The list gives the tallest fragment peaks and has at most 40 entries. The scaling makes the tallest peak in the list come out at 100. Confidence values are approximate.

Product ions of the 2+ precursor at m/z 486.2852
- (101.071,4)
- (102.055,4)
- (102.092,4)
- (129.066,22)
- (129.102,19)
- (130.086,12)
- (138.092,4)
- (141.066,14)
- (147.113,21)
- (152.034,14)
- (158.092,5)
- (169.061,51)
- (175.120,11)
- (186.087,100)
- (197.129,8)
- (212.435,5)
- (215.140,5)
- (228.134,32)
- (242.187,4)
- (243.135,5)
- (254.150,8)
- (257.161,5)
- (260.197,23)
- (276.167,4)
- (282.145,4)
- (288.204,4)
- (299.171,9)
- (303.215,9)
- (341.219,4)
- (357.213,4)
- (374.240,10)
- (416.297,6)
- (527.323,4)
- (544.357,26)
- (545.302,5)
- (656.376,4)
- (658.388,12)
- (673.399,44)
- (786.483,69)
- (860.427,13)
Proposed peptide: GQLEQLRK [very high, 99%]
Modifications: none; Molecular formula: C41H74N14O13; Calculated mass: 970.5560 Da; Precursor error: -0.1 ppm; Explained intensity: 65%; Cleavages seen: 6 of 7; Source protein: Probable NADH-dependent butanol dehydrogenase 2 (yugK, O05240); Position in protein: 17-24; Species: Bacillus subtilis; Observed mass: 970.556 Da; Residues whose order the peaks leave open: G1-Q2
Peak identities: Q immonium = 101.07 | E immonium = 102.06 | y1-H2O = 129.10 | y1-NH3 = 130.09 | y1 = 147.11 | a2 = 158.09 | b2-NH3 = 169.06 | b2 = 186.09 | int(LE-CO) = 215.14 | int(LE) = 243.14 | b3-NH3 = 282.15 | b3 = 299.17 | y2 = 303.22 | y3 = 416.30 | y4 = 544.36 | y5-NH3 = 656.38 | y5 = 673.40 | y6 = 786.48

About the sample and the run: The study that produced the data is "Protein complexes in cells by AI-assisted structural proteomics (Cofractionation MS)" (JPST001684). Taxon: Bacillus subtilis subsp. subtilis str. 168. Sample conditions: strain: 168. Protease for the digest: trypsin. The instrument in this experiment was Q Exactive.